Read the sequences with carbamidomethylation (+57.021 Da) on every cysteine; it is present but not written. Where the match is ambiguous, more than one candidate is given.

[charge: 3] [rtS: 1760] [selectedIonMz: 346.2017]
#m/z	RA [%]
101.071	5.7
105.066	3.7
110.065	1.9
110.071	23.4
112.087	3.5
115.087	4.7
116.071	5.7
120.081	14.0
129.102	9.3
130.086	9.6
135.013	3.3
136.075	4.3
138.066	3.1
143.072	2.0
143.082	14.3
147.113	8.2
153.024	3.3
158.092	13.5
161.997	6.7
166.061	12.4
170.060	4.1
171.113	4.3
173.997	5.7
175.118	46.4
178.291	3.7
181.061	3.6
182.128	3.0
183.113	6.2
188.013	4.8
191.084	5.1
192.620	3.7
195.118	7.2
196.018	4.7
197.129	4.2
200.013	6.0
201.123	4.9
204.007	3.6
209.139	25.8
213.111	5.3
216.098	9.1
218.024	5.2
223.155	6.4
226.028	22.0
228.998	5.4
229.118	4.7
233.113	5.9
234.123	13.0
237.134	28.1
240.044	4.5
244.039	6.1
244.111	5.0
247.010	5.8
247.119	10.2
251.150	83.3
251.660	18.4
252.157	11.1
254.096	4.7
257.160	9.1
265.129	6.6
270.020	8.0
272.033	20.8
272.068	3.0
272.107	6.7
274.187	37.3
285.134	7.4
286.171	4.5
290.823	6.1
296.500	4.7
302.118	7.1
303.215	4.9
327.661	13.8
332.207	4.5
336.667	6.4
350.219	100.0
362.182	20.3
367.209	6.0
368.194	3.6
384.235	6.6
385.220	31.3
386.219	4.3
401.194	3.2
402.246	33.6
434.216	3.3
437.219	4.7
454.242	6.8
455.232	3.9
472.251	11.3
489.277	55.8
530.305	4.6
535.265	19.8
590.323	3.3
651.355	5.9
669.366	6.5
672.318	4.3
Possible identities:
- LHVPTSQVR, probability 0.99
Calculated mass: 1035.5825 Da
Matched intensity: 53%
Cleavages seen: 7 of 8
Precursor neutral mass: 1035.583 Da
Ion assignments: immonium Q at 101.071, immonium H at 110.071, immonium R-NH3 at 112.087, y1-NH3+ at 158.092, y1+ at 175.118, int(VP) at 197.129, int(HV-CO) at 209.139, int(SQ) at 216.098, a2+ at 223.155, int(HV) at 237.134, b2+ at 251.150, y2-NH3+ at 257.160, y2+ at 274.187, b3-H2O+ at 332.207, b3+ at 350.219, y3-H2O+ at 384.235, y3-NH3+ at 385.220, y3+ at 402.246, y4-NH3+ at 472.251, y4+ at 489.277, b5-H2O+ at 530.305, y5+ at 590.323, y6-H2O+ at 669.366

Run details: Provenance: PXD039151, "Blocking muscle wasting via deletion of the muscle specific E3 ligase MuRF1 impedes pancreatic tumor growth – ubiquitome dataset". Source organism: Mus musculus. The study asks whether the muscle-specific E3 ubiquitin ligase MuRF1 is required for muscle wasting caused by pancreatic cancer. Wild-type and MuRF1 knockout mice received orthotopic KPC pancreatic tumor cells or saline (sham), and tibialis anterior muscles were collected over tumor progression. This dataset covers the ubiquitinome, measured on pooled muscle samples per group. Sample details: material: tibialis anterior muscle (pooled); extract: diGly (K-ε-GG) ubiquitin remnant peptide enrichment. Cleavage enzyme: trypsin. For these measurements the instrument was Orbitrap Fusion Lumos and fragmentation was done by HCD.